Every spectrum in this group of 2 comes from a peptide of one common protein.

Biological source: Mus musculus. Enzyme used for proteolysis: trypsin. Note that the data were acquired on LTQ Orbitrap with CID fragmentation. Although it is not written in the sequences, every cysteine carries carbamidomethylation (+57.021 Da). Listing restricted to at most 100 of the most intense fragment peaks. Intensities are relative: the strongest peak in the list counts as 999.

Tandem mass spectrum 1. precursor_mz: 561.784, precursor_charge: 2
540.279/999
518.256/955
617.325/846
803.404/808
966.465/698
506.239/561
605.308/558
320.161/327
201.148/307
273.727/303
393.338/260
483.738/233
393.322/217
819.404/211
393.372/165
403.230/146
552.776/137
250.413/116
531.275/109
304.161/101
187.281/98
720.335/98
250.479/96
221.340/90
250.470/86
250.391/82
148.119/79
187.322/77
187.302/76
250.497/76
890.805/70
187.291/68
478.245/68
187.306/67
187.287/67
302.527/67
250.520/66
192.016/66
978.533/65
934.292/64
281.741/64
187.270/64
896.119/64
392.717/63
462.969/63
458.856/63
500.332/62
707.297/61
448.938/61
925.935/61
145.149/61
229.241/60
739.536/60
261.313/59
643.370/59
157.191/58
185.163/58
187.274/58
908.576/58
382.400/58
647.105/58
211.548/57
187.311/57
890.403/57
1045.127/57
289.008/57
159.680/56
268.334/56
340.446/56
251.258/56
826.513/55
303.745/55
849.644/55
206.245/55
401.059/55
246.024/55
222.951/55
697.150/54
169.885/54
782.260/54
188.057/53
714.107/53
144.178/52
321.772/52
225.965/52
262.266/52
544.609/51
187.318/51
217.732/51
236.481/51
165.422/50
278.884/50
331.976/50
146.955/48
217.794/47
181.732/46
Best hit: (carb)-LYWVDVER
ID confidence: 90%
Other contenders: nothing close
Annotated peaks: y2+ = 304.161, b2+ = 320.161, y3+ = 403.230, a3+ = 478.245, y7++ = 483.738, b3+ = 506.239, y4+ = 518.256, precursor-H2O++ = 552.776, b4+ = 605.308, y5+ = 617.325, b5+ = 720.335, y6+ = 803.404, b6+ = 819.404, y7+ = 966.465

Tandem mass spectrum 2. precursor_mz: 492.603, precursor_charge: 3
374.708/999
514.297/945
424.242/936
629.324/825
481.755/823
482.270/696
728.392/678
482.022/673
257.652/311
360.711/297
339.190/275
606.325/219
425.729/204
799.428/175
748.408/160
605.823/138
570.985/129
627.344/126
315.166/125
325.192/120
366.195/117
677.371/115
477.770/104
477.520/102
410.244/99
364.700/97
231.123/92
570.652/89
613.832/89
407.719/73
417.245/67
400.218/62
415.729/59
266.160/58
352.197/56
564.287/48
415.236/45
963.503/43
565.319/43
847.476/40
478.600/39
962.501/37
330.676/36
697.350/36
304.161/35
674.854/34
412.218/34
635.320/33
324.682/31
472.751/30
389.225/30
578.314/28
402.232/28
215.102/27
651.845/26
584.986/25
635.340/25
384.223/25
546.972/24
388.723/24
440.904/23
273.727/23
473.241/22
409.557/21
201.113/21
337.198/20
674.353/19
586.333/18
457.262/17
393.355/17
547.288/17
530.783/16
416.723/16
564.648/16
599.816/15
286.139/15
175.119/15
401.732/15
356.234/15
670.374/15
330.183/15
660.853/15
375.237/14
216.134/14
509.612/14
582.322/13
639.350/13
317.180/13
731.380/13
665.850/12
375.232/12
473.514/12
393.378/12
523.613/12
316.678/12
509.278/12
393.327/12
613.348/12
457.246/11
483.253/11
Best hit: KHPSNIAVDPIER
ID confidence: 99%
Other contenders: nothing close
Annotated peaks: y1+ = 175.119, internal-VD = 215.102, y4++ = 257.652, b2+ = 266.160, internal-AVD = 286.139, y2+ = 304.161, y5++ = 315.166, b6-H2O++ = 330.183, b6-NH3++ = 330.676, b6++ = 339.190, y6++ = 364.700, b7-NH3++ = 366.195, b7++ = 374.708, y7++ = 400.218, internal-PSNI = 412.218, b8-H2O++ = 415.236, b8-NH3++ = 415.729, y3+ = 417.245, b8++ = 424.242, b9-H2O++ = 472.751, b9-NH3++ = 473.241, b9++ = 481.755, internal-PSNIA = 483.253, y4+ = 514.297, b5+ = 564.287, b11-NH3++ = 578.314, internal-PSNIAV = 582.322, y11++ = 605.823, y5+ = 629.324, y12++ = 674.353, b6+ = 677.371, y6+ = 728.392, b7-NH3+ = 731.380, b7+ = 748.408, y7+ = 799.428, b8+ = 847.476, b9+ = 962.501, b9+ M+1 = 963.503

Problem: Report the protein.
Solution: Pro-epidermal growth factor (Egf, P01132).

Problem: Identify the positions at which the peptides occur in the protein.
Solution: LYWVDVER (95-102), KHPSNIAVDPIER (165-177).

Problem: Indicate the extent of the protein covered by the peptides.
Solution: Residues covered: 21; residues in the protein: 1217; coverage: 2%.